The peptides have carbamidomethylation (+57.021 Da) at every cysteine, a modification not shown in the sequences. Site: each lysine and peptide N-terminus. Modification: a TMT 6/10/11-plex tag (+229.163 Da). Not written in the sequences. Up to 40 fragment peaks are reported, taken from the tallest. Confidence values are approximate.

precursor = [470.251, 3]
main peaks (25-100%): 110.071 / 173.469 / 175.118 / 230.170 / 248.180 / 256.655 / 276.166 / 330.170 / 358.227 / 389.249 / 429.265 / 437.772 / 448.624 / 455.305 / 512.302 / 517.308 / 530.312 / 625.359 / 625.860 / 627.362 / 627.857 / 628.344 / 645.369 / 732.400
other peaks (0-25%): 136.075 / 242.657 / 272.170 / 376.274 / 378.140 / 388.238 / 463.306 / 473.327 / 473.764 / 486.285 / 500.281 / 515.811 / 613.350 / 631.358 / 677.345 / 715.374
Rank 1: QATM(+15.99)SQQITR, confident
Modified residues: oxidation on M4; Explained intensity: 51%; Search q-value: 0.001; Protein: Vacuolar ATP synthase subunit e-like protein (CTHT_0012830, G0S198); Location: 67-76; Stretches of unproven order: none
Marked peaks: 175.118 y1; 276.166 y2; 389.249 y3; 517.308 y4; 645.369 y5; 732.400 y6; 358.227 b1; 429.265 b2; 530.312 b3; 677.345 b4; 500.281 y4-NH3; 627.362 y5-H2O; 628.344 y5-NH3; 715.374 y6-NH3; 512.302 b3-H2O; 613.350 b4-CH4SO; 230.170 tag ion

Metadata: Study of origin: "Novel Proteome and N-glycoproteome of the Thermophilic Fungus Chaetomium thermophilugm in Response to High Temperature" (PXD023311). In terms of species, the sample is from Thermochaetoides thermophila. Experimental condition: strain: CGMCC 3.17990; material: mycelium; medium: CCM medium; time: 3 days growth; temperature: 30, 50 and 55 °C mixed in one TMT set; fraction: 4. The digest was prepared with trypsin. Run on Q Exactive Plus, fragmented with HCD.